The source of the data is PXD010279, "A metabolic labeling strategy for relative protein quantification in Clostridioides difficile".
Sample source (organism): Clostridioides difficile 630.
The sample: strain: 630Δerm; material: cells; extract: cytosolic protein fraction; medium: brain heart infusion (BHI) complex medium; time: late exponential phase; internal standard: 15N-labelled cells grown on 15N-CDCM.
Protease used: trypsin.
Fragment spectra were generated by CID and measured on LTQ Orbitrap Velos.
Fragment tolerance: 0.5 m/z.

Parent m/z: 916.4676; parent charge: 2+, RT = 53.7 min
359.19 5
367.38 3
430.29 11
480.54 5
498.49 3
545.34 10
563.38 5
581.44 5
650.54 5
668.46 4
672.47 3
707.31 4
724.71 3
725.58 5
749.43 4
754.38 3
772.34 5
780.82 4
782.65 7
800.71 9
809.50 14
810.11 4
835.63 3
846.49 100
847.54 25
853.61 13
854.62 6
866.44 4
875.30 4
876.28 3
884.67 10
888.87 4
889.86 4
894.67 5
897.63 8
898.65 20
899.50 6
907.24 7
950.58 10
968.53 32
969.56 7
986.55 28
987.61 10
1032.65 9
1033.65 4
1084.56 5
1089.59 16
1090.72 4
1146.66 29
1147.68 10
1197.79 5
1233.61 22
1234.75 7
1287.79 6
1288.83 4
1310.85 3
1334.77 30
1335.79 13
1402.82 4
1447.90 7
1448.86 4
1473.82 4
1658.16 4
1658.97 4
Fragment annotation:
359.19  y3 +AIR
430.29  y4 +A
545.34  y5 +N(+0.98)
749.43  y7 +GM(+15.99)
846.49  y8 +P
1032.65  y10 +DA
1089.59  y11 +G
1146.66  y12 +G
1233.61  y13 +S
1334.77  y14 +T
1447.90  y15 +L
809.50  y17^2 +GL
498.49  b5
986.55  b11
1287.79  b14 +PGM(+15.99)
1402.82  b15 +N(+0.98)
1473.82  b16 +A
367.38  b4-H2O
480.54  b5-H2O
581.44  b6-H2O
668.46  b7-H2O
725.58  b8-H2O
782.65  b9-H2O
897.63  b10-H2O
968.53  b11-H2O
800.71  b9 or y17-H2O^2
847.54  y8 13C
969.56  b11-H2O 13C
987.61  b11 13C
1033.65  y10 13C
1090.72  y11 13C
1147.68  y12 13C
1234.75  y13 13C
1288.83  b14 13C
1335.79  y14 13C
1448.86  y15 13C
Ranking:
1. TIGLLTSGGDAPGM(+15.99)N(+0.98)AAIR [confident]
Modified residues: oxidation on M14 and deamidation on N15
Precursor mass error: +3.3 ppm
Share of listed intensity explained: 75%
Backbone bonds with an ion: 12 of 18
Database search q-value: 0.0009
Protein match: ATP-dependent 6-phosphofructokinase (pfkA, Q180P4)
Location: 3-21
Taxon: Clostridioides difficile
Neutral mass: 1830.921 Da
Order not fixed by the main ion series: T1-I2, G3-L4, D10-A11, G13-M14, A17-R19